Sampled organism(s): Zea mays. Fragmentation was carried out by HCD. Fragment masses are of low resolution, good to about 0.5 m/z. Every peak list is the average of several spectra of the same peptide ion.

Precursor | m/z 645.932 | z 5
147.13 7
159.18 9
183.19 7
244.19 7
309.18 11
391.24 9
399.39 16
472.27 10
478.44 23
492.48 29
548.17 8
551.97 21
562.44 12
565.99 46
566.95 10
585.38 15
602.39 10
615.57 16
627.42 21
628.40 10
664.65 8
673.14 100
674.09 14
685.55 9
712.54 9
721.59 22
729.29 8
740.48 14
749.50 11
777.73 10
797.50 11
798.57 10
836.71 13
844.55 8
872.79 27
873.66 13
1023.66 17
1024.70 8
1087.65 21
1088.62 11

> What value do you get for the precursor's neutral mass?
By the relation M = (m/z − 1.00728) × 5, M is 3224.624 Da.

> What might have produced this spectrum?
ARDFHIGWFVDPLINGHYPQIM(+15.99)QDLVK (confidence 99%)

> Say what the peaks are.
673.14 b11++; 565.99 b9++; 492.48 b8++; 721.59 b12++; 1087.65 y9; 627.42 b5; 615.57 b10++; 399.39 b7++; 585.38 y5-NH3; 740.48 b6; 836.71 y14++; 749.50 y6; 797.50 b7; 1088.62 y9 M+1; 602.39 y5; 472.27 b4-H2O; 628.40 b5 M+1; 159.18 immonium W; 844.55 y7-H2O; 147.13 y1